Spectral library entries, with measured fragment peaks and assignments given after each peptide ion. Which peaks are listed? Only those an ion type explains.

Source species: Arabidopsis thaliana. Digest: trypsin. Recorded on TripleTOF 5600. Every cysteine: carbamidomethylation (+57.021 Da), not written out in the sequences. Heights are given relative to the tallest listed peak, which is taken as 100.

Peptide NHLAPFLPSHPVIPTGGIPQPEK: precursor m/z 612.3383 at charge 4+
110.074[10.7] = imm H
129.104[3.0] = y1-H2O
147.115[5.0] = y1
181.098[2.6] = PT-H2O internal
197.129[3.0] = PV internal
199.109[7.2] = PT internal
224.117[3.0] = a2
226.121[9.5] = PQ internal
227.103[8.3] = PE internal
235.082[25.5] = b2-NH3
235.120[3.4] = HP internal
252.110[43.2] = b2
258.144[8.1] = y2-H2O
276.153[6.7] = y2
299.665[13.8] = y5^2
310.211[2.3] = PVI internal
347.181[6.7] = b3-H2O
348.162[7.7] = b3-NH3
355.200[4.6] = y3-H2O
358.214[3.0] = PFL internal
365.193[35.5] = b3
373.210[66.0] = y3
419.203[13.8] = b4-NH3
426.236[2.3] = PTGGI internal
436.234[35.5] = b4
452.215[4.2] = PQPE internal
483.251[3.3] = y4-H2O
484.242[4.8] = y4-NH3
501.273[2.3] = y4
512.279[4.0] = y10^2
518.274[7.3] = PSHPV internal
598.320[100.0] = y5
655.862[7.0] = b12^2
679.356[6.4] = PFLPSH internal
680.352[22.5] = b6
703.892[3.3] = b13-NH3^2
712.392[21.1] = b13^2
765.438[2.6] = a7
768.429[3.8] = y7
793.431[10.3] = b7
811.432[2.3] = b15^2
818.446[2.6] = y16-H2O^2
825.447[20.5] = y8
859.454[7.0] = b17-H2O^2
868.466[27.7] = b17^2
875.486[6.3] = y17-NH3^2
926.493[9.2] = y9
977.526[2.5] = b9
1005.536[5.4] = y10-H2O
1023.546[3.3] = y10
1114.576[3.7] = b10
1395.792[2.8] = a13
1423.782[3.3] = b13
1849.019[3.0] = b18
Est. probability: 0.99

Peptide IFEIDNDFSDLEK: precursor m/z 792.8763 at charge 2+
120.082[45.4] = imm F
233.167[73.8] = a2
261.161[80.6] = b2
390.205[50.4] = b3
503.284[20.1] = b4
591.304[50.4] = y5
598.285[10.1] = y10^2
738.377[30.2] = y6
853.405[25.5] = y7
967.442[50.4] = y8
1065.441[10.1] = y9-NH3
1082.480[100.0] = y9
1195.557[57.2] = y10
1196.516[35.3] = b10
1306.568[20.1] = y11-H2O
1324.587[87.4] = y11
Est. probability: 0.99

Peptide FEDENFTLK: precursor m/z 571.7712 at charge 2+
120.080[81.0] = imm F
249.122[53.6] = a2
277.123[38.9] = b2
345.153[23.0] = NFT-H2O internal
359.119[12.3] = DEN internal
361.241[22.5] = y3
363.165[45.4] = NFT internal
508.312[8.2] = y4
622.353[16.4] = y5
751.399[22.5] = y6
866.425[100.0] = y7
977.443[16.4] = y8-H2O
995.476[32.7] = y8
996.439[8.2] = b8
Est. probability: 0.99

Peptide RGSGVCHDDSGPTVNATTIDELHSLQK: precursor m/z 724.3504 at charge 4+
257.162[2.6] = y2-H2O
258.148[2.0] = y2-NH3
275.166[2.0] = y2
338.180[2.0] = LHS internal
358.188[1.7] = b4
368.117[2.0] = HDD internal
435.192[4.3] = b8^2
457.245[5.0] = b5
475.290[6.3] = y4
492.700[5.2] = b9^2
537.566[2.3] = b16^3
555.723[3.9] = b11-H2O^2
564.729[8.5] = b11^2
589.285[4.6] = a6
612.339[6.0] = y5
617.282[8.2] = b6
663.783[7.5] = b13^2
713.307[3.3] = b14^2
754.341[6.3] = b7
770.334[5.6] = b15^2
836.451[1.6] = y7-H2O
854.474[3.3] = y7
869.371[2.6] = b8
951.501[1.3] = y8-H2O
952.476[2.0] = y8-NH3
969.501[9.8] = y8
984.382[3.6] = b9
1082.588[7.2] = y9
1128.448[4.6] = b11
1183.644[7.1] = y10
1284.669[3.6] = y11
1308.533[9.8] = b13-H2O
1355.712[2.6] = y12
1469.757[2.0] = y13
1610.702[3.3] = b16
1766.933[2.0] = y16
2894.371[100.0] = p
Est. probability: 0.99